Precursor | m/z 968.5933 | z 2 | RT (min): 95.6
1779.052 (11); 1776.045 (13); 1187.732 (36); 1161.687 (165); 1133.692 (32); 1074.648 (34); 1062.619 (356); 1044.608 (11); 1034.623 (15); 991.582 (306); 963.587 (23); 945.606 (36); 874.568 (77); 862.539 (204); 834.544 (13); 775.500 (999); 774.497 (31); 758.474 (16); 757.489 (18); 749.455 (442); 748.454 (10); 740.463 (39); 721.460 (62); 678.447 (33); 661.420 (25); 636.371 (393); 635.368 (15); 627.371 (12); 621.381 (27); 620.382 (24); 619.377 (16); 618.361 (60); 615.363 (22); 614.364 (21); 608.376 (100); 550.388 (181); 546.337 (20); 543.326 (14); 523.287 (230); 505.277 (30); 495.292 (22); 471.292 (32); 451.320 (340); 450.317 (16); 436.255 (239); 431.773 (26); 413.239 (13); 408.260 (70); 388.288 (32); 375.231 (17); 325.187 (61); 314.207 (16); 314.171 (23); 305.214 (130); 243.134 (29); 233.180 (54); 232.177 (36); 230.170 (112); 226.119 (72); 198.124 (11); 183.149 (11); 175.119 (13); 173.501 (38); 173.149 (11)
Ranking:
1. [TMTpro]-MSLILEAVPQVK[TMTpro], near certain
Modifications: a TMTpro tag on the N-terminus and a TMTpro tag on K12
Formula: C76[13C]14H156N16[15N]4O23S
Calculated monoisotopic mass: 1935.1724 Da
Precursor error: -0.2 ppm
Explained intensity: 88%
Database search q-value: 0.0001
Protein's organism: Rattus norvegicus
Precursor neutral mass: 1935.172 Da
Matched peaks: internal PQ-CO 198.124, internal PQ 226.119, internal LE 243.134, intact tag 305.214, internal LEA 314.171, internal SLI 314.207, internal VPQ 325.187, a1 408.260, internal LEAV 413.239, b1 436.255, y1 451.320, a2 495.292, b2-H2O 505.277, b2 523.287, y2 550.388, a3 608.376, b3-H2O 618.361, b3 636.371, y3-NH3 661.420, y3 678.447, a4 721.460, b4 749.455, y4-H2O 757.489, y4-NH3 758.474, y4 775.500, a5 834.544, b5 862.539, y5 874.568, y6 945.606, a6 963.587, b6 991.582, a7 1034.623, b7-H2O 1044.608, b7 1062.619, y7 1074.648, a8 1133.692, b8 1161.687, y8 1187.732

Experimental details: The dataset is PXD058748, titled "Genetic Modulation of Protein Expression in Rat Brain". The biological material was derived from Rattus norvegicus. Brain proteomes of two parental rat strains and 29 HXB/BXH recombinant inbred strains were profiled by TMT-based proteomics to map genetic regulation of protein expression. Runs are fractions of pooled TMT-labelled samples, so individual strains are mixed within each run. Conditions of this sample: material: whole brain. Protease: trypsin. Fragment spectra were generated by HCD and measured on Orbitrap Fusion.